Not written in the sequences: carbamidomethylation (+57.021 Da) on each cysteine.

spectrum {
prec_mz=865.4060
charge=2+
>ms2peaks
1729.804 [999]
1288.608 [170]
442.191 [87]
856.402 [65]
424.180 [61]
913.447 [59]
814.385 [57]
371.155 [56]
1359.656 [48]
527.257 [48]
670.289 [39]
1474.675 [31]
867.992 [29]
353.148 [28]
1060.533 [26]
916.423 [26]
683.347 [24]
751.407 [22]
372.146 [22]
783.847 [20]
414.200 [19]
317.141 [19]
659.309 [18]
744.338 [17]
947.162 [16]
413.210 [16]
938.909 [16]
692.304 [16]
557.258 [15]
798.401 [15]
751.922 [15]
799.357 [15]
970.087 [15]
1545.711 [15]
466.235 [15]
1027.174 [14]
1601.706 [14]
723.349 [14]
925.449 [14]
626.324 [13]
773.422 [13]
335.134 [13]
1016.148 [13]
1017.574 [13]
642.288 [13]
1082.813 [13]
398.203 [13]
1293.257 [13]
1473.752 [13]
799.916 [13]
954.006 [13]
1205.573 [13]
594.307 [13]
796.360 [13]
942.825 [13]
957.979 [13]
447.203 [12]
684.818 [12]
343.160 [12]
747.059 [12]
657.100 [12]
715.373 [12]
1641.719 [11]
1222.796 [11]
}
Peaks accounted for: y3 = 413.21, y4 = 527.26, y5 = 626.32, y6 = 683.35, y7 = 814.39, y8 = 913.45, y9 = 1060.53, y11 = 1288.61, y12 = 1359.66, y13 = 1474.68, y14 = 1545.71, b4 = 371.16, b5 = 442.19, b7 = 670.29, b9 = 916.42, b4-H2O = 353.15, b5-H2O = 424.18, b15-NH3++ = 783.85, a4 = 343.16, a5 = 414.20, a7 = 642.29, parent-H2O++ = 856.40, parent = 1729.80, APMF internal = 447.20
Rank 1: PSADAPMFVMGVNHEK, 99%
Mods: none
Monoisotopic mass: 1728.7964 Da
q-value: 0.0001
Observed mass: 1728.797 Da

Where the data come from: Sampled organism(s): Mus musculus. Sample details: treatment: proximity-dependent biotinylation of Lima1 interactors; extract: anti-biotin antibody enrichment of biotinylated peptides. Digestion was done with trypsin. The mass spectrometer was timsTOF Pro. The peak lists were processed by MaxQuant, which moves fragments of known charge to their 1+ m/z.